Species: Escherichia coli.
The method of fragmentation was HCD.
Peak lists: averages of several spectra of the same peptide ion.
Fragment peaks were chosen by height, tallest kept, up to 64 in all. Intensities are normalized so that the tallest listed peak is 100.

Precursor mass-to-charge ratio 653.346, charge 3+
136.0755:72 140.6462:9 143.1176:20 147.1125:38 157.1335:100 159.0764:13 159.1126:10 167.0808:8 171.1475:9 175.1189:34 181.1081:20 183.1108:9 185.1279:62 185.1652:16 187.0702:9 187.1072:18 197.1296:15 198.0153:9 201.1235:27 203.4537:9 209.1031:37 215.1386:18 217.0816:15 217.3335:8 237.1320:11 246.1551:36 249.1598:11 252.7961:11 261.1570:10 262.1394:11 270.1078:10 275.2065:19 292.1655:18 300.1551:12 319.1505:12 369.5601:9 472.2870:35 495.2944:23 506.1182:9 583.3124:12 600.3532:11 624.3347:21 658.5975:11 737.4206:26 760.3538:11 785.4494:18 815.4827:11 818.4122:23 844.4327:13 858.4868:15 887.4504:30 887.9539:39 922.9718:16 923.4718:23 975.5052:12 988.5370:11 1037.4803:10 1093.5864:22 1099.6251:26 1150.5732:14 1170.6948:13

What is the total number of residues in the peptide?
A total of 17 residues.

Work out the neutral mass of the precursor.
Take the m/z, subtract 1.00728, multiply what remains by 3, and you get 1957.016 Da.

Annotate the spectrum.
ion	m/z
y1 +K	147.1125
y2 +K	275.2065
y4 +GY	495.2944
y5 +E	624.3347
y6 +L	737.4206
y9 +QEV	1093.5864
y15(2+)	887.4504
y16(2+) +A	922.9718
b2 +LA	185.1279
a2	157.1335
LEG internal	300.1551
immonium Y	136.0755
y15(2+) iso1	887.9539
y16(2+) iso1	923.4718

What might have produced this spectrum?
LASELDHVQEVLEGYKK [0.99]

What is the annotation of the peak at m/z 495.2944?
The peak at m/z 495.2944 is assigned to y4, which represents the last 4 residues (GYKK), charge 1+.